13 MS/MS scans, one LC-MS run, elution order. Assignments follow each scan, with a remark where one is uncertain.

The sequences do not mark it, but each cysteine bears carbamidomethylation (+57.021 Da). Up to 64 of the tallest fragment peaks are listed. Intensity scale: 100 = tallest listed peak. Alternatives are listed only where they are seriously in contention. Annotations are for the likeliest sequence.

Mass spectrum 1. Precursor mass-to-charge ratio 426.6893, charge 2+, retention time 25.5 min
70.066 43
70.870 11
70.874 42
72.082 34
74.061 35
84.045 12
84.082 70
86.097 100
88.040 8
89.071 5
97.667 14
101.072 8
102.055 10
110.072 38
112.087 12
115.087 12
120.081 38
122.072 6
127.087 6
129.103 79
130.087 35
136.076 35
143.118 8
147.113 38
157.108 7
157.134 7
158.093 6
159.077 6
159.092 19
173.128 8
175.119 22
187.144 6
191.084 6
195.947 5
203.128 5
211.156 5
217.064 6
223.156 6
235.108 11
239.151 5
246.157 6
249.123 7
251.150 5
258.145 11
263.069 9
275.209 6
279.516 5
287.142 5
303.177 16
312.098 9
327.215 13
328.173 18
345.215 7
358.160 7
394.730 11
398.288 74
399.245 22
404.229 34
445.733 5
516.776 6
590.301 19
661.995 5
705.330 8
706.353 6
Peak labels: 175.12 y1 +R, 246.16 y2 +A, 303.18 y3 +G, 404.23 y4 +T, 590.30 y5 +W, 705.33 y6 +D, 263.07 b2 +M(ox)D, 157.11 y1-H2O, 158.09 y1-NH3, 287.14 y5-NH3++, 74.06 imm. T, 88.04 imm. D, 112.09 imm. R-NH3, 159.09 imm. W
Top candidate: M(ox)DWTGAR 90%

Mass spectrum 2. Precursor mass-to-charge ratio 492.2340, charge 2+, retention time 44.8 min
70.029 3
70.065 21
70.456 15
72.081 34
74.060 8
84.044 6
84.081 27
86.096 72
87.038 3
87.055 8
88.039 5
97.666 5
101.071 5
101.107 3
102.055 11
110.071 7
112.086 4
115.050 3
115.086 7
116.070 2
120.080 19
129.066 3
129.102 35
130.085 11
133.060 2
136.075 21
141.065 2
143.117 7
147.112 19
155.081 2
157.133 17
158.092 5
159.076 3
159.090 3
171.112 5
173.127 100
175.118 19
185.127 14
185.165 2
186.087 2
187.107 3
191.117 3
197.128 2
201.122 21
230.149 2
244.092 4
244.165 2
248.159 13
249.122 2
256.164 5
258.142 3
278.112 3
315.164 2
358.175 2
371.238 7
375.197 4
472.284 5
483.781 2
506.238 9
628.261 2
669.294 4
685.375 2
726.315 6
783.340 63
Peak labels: 175.12 y1 +R, 375.20 y3 +AE, 506.24 y4 +M, 669.29 y5 +Y, 726.32 y6 +G, 783.34 y7 +G, 201.12 b2 +SL, 258.14 b3 +G, 315.16 b4 +G, 158.09 y1-NH3, 358.18 y3-NH3, 173.13 a2, 230.15 a3, 87.06 internal GG-CO, 115.05 internal GG, 143.12 internal LG-CO, 171.11 internal LG, 278.11 internal GGY, 84.04 imm. E-H2O, 86.10 imm. L/I, 102.06 imm. E, 112.09 imm. R-NH3, 136.08 imm. Y
Top candidate: SLGGYMAER 99%

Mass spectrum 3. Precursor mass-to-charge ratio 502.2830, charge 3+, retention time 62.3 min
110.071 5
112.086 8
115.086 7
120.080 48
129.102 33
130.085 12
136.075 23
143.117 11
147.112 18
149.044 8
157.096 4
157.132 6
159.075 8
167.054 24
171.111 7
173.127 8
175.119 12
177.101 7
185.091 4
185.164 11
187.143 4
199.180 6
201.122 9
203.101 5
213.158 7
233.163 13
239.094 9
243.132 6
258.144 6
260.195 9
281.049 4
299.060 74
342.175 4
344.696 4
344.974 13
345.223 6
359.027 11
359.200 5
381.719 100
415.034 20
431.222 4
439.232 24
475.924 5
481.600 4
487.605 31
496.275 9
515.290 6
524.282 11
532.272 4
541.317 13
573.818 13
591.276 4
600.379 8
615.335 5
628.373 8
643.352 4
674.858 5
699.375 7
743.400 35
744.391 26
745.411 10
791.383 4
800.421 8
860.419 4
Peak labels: 175.12 y1 +R, 345.22 y3 +IG, 381.72 y7++, 439.23 y8++ +N(deam), 524.28 y10++ +GI, 573.82 y11++ +V, 203.10 b2 +TT, 359.20 b3 +R, 515.29 b5 +VG, 628.37 b6 +I, 743.40 b7 +N(deam), 800.42 b8 +G, 541.32 y5-NH3, 344.70 y6-NH3++, 745.41 y7-NH3, 643.35 y12-NH3++, 185.09 b2-H2O, 342.18 b3-NH3, 600.38 a6, 496.28 precursor-H2O+++, 112.09 imm. R-NH3, 120.08 imm. F
Top candidate: TTRVGIN(deam)GFGRIGR 99%

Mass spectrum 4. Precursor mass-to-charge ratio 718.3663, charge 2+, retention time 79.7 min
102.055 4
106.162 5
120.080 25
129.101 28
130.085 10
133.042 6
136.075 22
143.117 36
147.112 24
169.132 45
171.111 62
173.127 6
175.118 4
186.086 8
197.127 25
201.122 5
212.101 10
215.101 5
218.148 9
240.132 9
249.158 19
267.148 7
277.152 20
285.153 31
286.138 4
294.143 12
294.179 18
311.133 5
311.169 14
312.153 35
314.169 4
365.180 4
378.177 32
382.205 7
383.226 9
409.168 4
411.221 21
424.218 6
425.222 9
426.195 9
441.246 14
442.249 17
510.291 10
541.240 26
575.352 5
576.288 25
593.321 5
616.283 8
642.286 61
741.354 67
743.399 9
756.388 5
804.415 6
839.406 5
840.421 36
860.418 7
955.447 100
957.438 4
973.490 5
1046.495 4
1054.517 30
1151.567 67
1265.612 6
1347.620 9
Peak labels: 147.11 y1 +K, 218.15 y2 +A, 378.18 y3 +C, 541.24 y4 +Y, 642.29 y5 +T, 741.35 y6 +V, 840.42 y7 +V, 955.45 y8 +D, 1054.52 y9 +V, 1151.57 y10 +P, 576.29 y10++, 1265.61 y11 +N, 171.11 b2 +VA, 285.15 b3 +N, 382.21 b4 +P, 129.10 y1-H2O, 130.09 y1-NH3, 201.12 y2-NH3, 365.18 b4-NH3, 143.12 a2, 169.13 internal PV-CO, 186.09 internal AN, 197.13 internal PV, 212.10 internal NP, 215.10 internal VD, 311.17 internal NPV, 312.15 internal PVD, 314.17 internal VDV, 411.22 internal PVDV, 426.20 internal NPVD, 510.29 internal PVDVV, 133.04 imm. C(cam), 136.08 imm. Y
Top candidate: VANPVDVVTYCAK 99%

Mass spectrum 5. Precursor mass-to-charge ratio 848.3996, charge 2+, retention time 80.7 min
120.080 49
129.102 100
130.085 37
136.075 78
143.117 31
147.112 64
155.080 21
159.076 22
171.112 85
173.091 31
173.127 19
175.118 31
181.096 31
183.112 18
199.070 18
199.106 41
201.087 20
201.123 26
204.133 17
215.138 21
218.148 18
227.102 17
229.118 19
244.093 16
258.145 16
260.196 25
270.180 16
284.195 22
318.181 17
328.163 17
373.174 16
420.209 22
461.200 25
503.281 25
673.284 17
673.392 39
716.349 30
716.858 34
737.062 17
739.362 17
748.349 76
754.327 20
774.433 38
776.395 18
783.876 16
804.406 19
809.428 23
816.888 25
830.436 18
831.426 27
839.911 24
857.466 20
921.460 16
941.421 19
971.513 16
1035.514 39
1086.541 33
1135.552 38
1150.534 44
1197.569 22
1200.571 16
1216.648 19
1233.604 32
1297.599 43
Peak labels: 147.11 y1 +K, 260.20 y2 +L, 503.28 y4 +DQ, 673.39 y6 +GL, 774.43 y7 +T, 921.46 y8 +M(ox), 1035.51 y9 +N, 1150.53 y10 +D, 1297.60 y11 +F, 748.35 y13++ +PT, 783.88 y14++ +A, 201.09 b2 +Q(deam)A, 129.10 y1-H2O, 130.09 y1-NH3, 857.47 y8-CH4SO, 971.51 y9-CH4SO, 1086.54 y10-CH4SO, 1233.60 y11-CH4SO, 739.36 y13-H2O++, 173.09 a2, 461.20 internal PTFD, 120.08 imm. F
Top candidate: Q(deam)APTFDNM(ox)TGLDQLK 90%

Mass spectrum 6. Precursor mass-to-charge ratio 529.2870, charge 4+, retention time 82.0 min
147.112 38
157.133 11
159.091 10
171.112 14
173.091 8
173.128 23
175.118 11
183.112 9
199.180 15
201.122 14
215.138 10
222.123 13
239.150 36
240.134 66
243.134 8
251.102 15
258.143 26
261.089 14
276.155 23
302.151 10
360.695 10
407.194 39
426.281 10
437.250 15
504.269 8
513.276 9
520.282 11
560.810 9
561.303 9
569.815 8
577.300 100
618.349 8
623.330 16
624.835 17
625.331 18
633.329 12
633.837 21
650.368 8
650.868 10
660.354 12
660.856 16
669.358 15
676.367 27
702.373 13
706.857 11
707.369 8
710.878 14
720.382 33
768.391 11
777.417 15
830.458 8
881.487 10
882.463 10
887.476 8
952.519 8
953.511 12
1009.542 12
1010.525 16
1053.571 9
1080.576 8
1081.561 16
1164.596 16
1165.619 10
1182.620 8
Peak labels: 147.11 y1 +K, 276.16 y2 +E, 407.19 y3 +M, 520.28 y4 +I, 577.30 y5 +G, 676.37 y6 +V, 777.42 y7 +T, 513.28 b9++, 569.82 b10++ +L, 633.84 b12++ +AG, 669.36 b13++ +A, 258.14 y2-H2O, 830.46 y8-H2O, 887.48 y9-H2O, 239.15 b2-H2O, 240.13 b2-NH3, 504.27 b9-H2O++, 560.81 b10-H2O++, 561.30 b10-NH3++, 624.84 b12-H2O++, 625.33 b12-NH3++, 660.35 b13-H2O++, 660.86 b13-NH3++, 710.88 b14-H2O++, 171.11 internal GI, 173.09 internal AT, 173.13 internal TV-CO, 183.11 internal TV-H2O, 201.12 internal TV, 215.14 internal LE-CO, 243.13 internal LE, 261.09 internal ME, 302.15 internal GIM
Top candidate: QKPGQ(deam)SRLELAGATVGIMEK 70%; alternatively Q(deam)KPGQSRLELAGATVGIMEK 20%
The peaks do not settle the modification site.

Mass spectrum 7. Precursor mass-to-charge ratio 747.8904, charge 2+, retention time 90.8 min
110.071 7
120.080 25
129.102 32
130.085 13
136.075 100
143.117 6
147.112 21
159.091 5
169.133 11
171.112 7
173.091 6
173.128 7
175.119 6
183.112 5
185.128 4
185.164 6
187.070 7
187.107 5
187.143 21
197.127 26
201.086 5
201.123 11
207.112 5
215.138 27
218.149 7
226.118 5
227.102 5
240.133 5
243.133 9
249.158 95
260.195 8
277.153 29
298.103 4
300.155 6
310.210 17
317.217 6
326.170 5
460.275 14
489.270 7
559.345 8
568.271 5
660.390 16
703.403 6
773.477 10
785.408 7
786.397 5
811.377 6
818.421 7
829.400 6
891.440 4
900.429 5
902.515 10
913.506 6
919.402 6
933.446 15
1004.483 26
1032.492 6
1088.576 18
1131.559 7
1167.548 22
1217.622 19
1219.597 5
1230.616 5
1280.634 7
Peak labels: 147.11 y1 +K, 260.20 y2 +I, 460.28 y4 +AE, 660.39 y6 +SI, 773.48 y7 +L, 902.52 y8 +E, 1088.58 y10 +GE, 1217.62 y11 +E, 277.15 b2 +YL, 129.10 y1-H2O, 130.09 y1-NH3, 249.16 a2, 173.09 internal AE-CO, 173.13 internal LS-CO, 183.11 internal LS-H2O, 185.13 internal IA, 187.07 internal EG, 201.09 internal AE, 201.12 internal LS, 215.14 internal LE-CO, 243.13 internal LE, 300.16 internal LEG, 136.08 imm. Y
Top candidate: YLEGEELSIAEIK at M+1 50%; alternatively YLEGEELSIAELK at M+1 50%
The I/L forms fit the peaks equally well.

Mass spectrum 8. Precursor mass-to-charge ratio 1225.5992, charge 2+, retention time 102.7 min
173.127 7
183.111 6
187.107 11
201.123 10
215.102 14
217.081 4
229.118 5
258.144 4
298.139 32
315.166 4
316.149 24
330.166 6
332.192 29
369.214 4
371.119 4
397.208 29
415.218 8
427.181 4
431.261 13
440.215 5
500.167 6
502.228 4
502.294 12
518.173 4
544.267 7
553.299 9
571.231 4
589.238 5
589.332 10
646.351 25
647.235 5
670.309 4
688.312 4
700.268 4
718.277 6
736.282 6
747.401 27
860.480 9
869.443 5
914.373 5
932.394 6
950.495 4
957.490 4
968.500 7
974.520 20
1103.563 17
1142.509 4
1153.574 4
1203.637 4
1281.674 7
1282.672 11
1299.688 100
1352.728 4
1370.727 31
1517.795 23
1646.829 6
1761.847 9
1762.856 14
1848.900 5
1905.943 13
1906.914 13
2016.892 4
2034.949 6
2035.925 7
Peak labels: 332.19 y3 +GQK, 431.26 y4 +V, 502.29 y5 +A, 589.33 y6 +S, 646.35 y7 +G, 747.40 y8 +T, 860.48 y9 +L, 974.52 y10 +N, 1103.56 y11 +Q(deam), 1299.69 y13 +PV, 1370.73 y14 +A, 1517.80 y15 +F, 1646.83 y16 +E, 215.10 b2 +DV, 316.15 b3 +T, 415.22 b4 +V, 688.31 b7 +EGS, 258.14 y2-NH3, 315.17 y3-NH3, 957.49 y10-NH3, 1281.67 y13-H2O, 1282.67 y13-NH3, 1352.73 y14-H2O, 298.14 b3-H2O, 397.21 b4-H2O, 670.31 b7-H2O, 914.37 b9-NH3, 187.11 a2, 173.13 internal VT-CO, 183.11 internal VT-H2O, 201.12 internal VT, 229.12 internal VE, 330.17 internal TVE, 440.22 internal PVQ(deam)N, 553.30 internal PVQ(deam)NL
Top candidate: DVTVEGSNEFAPVQ(deam)NLTGSAVGQK at M+2 85%

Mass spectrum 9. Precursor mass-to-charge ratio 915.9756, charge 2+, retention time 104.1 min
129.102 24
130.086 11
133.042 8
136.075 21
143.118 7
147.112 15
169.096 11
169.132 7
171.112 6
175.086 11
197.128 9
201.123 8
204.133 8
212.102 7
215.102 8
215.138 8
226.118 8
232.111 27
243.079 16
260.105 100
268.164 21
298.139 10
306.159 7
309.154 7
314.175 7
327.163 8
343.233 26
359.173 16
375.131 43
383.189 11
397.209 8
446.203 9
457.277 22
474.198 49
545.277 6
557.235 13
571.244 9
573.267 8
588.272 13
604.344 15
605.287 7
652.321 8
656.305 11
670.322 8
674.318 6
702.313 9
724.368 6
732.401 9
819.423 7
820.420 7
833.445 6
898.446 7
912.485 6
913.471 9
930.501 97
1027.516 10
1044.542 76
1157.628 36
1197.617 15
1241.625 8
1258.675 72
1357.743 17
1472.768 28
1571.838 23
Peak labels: 147.11 y1 +K, 343.23 y3 +PV, 457.28 y4 +N, 604.34 y5 +F, 732.40 y6 +Q, 833.45 y7 +T, 930.50 y8 +P, 1044.54 y9 +N, 1157.63 y10 +I, 1258.68 y11 +T, 1357.74 y12 +V, 1472.77 y13 +N(deam), 1571.84 y14 +V, 260.11 b2 +VC, 359.17 b3 +V, 474.20 b4 +N(deam), 573.27 b5 +V, 674.32 b6 +T, 129.10 y1-H2O, 130.09 y1-NH3, 912.49 y8-H2O, 913.47 y8-NH3, 1027.52 y9-NH3, 656.31 b6-H2O, 232.11 a2, 446.20 a4, 545.28 a5, 169.13 internal PV-CO, 197.13 internal PV, 201.12 internal VT, 212.10 internal NP, 215.10 internal VN(deam), 215.14 internal TI, 309.15 internal PTQ-H2O, 327.16 internal PTQ, 375.13 internal CVN(deam), 588.27 internal PTQFN, 133.04 imm. C(cam)
Top candidate: VCVN(deam)VTINPTQFNPVK 99%

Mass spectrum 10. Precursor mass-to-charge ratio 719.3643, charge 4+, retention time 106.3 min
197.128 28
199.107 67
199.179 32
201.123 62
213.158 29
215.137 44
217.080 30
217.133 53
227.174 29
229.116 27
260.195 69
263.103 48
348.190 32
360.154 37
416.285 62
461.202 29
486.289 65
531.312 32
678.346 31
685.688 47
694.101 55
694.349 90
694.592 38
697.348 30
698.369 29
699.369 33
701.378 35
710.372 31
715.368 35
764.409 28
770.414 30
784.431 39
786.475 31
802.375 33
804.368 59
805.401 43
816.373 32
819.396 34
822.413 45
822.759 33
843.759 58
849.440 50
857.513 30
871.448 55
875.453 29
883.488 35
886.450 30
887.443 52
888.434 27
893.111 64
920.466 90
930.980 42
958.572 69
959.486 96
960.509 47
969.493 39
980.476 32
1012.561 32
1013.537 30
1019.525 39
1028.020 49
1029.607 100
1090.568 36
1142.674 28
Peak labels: 260.20 y2 +IK, 416.29 y4 +GV, 531.31 y5 +N(deam), 786.48 y7 +VR, 857.51 y8 +A, 958.57 y9 +T, 1029.61 y10 +A, 1142.67 y11 +I, 930.98 y19++, 959.49 y20++ +G, 1028.02 y21++ +H, 685.69 y21+++, 805.40 y24+++ +LVM(ox), 843.76 y25+++ +D, 694.10 y27++++ +PF, 199.11 b2 +TP, 461.20 b4 +FD, 1012.56 y10-NH3, 1019.53 y21-NH3++, 802.38 b7-H2O, 360.15 internal PFD, 694.35 y27++++ M+1
Top candidate: TPFDLVM(ox)HGGSGSTAEEIATAVRN(deam)GVIK 95%

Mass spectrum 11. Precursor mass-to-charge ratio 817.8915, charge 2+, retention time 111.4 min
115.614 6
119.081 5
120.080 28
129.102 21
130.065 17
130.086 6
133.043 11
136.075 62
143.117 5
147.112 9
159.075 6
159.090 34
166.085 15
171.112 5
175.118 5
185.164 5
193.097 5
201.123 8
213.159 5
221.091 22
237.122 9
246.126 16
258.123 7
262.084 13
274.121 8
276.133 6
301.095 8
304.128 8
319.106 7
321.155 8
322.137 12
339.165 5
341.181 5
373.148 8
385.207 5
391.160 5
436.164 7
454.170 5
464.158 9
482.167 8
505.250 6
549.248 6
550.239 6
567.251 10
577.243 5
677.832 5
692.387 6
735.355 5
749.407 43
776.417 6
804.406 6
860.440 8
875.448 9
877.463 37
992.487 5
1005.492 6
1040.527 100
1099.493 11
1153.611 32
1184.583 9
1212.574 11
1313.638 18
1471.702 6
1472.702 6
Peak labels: 166.09 y1 +F, 237.12 y2 +A, 692.39 y5 +RLW, 749.41 y6 +G, 877.46 y7 +Q, 1040.53 y8 +Y, 1153.61 y9 +I, 1313.64 y10 +C, 1471.70 y12 +GT, 221.09 b2 +YG, 322.14 b3 +T, 482.17 b4 +C, 1099.49 b9, 1212.57 b10 +L, 735.36 b12++ +WA, 860.44 y7-NH3, 304.13 b3-H2O, 464.16 b4-H2O, 577.24 b5-H2O, 193.10 a2, 454.17 a4, 1184.58 a10, 159.08 internal GT, 246.13 internal CI-CO, 258.12 internal WA, 262.08 internal TC, 274.12 internal CI, 301.10 internal GTC-H2O, 319.11 internal GTC, 505.25 internal YQGR, 120.08 imm. F, 133.04 imm. C(cam), 136.08 imm. Y, 159.09 imm. W, 1472.70 y12 M+1
Top candidate: YGTCIYQGRLWAF 99%

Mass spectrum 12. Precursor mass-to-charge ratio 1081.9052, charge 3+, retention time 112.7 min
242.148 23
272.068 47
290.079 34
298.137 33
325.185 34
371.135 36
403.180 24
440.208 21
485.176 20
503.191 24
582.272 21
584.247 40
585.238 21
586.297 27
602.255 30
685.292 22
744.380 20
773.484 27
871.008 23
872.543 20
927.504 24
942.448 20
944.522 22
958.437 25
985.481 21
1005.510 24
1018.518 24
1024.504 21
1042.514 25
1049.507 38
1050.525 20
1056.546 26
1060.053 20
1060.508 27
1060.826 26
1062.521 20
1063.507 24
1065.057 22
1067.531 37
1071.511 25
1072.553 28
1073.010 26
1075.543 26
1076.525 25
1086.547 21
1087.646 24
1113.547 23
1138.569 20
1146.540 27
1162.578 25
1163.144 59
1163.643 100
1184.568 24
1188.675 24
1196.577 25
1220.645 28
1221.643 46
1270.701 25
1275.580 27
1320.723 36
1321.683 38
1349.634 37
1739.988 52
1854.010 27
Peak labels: 773.48 y7, 872.54 y8 +V, 1087.65 y11 +GSA, 1188.68 y12 +T, 1739.99 y17, 1854.01 y18 +N, 927.50 y18++, 1163.14 y22++, 1220.65 y23++ +D, 1320.72 y25++ +TV, 290.08 b2 +EC, 503.19 b4 +VN, 602.26 b5 +V, 1113.55 b10, 272.07 b2-H2O, 371.14 b3-H2O, 485.18 b4-H2O, 584.25 b5-H2O, 585.24 b5-NH3, 685.29 b6-H2O, 1075.54 precursor-NH3+++, 325.19 internal PVQ, 440.21 internal DPVQ, 586.30 internal PVQFN, 1163.64 y22++ M+1
Top candidate: ECVNVTVDPVQFNPVQNLTGSAVGQKVTLK at M+2 90%

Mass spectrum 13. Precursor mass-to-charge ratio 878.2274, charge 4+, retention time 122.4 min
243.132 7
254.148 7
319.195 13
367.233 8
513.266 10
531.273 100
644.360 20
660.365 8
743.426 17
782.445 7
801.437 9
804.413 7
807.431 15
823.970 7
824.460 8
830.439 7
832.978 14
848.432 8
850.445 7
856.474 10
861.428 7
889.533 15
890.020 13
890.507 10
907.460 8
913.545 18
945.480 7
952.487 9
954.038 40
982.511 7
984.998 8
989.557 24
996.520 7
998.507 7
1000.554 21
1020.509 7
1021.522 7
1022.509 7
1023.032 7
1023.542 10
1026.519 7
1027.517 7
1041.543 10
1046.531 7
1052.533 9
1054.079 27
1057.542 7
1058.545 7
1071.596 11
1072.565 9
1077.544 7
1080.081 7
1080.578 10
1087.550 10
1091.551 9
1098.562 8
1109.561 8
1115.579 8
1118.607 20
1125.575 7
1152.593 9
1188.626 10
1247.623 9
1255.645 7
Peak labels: 319.20 y3 +TAK, 531.27 y5 +PD, 644.36 y6 +I, 743.43 y7 +V, 913.55 y9 +GL, 1000.55 y10 +S, 1071.60 y11 +A, 890.02 b16++, 660.37 b18+++ +EA, 1118.61 b20++ +EQ, 513.27 y5-H2O, 1021.52 y20-NH3++
Top candidate: SISIKPLEDRIVVQTVEAEQTTASGLVIPDTAK at M+1 60%; alternatively SISIKPLEDRIVVQTVEAEQ(deam)TTASGLVIPDTAK 20%; alternatively SISIKPLEDRIVVQ(deam)TVEAEQTTASGLVIPDTAK 5%
The 1 Da shift has two readings: isotope or deamidation.

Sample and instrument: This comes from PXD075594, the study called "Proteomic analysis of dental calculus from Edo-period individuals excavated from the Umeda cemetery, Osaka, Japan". Protein digestion was performed with trypsin. Peptides were fragmented with HCD and the spectra were recorded on Q Exactive Plus.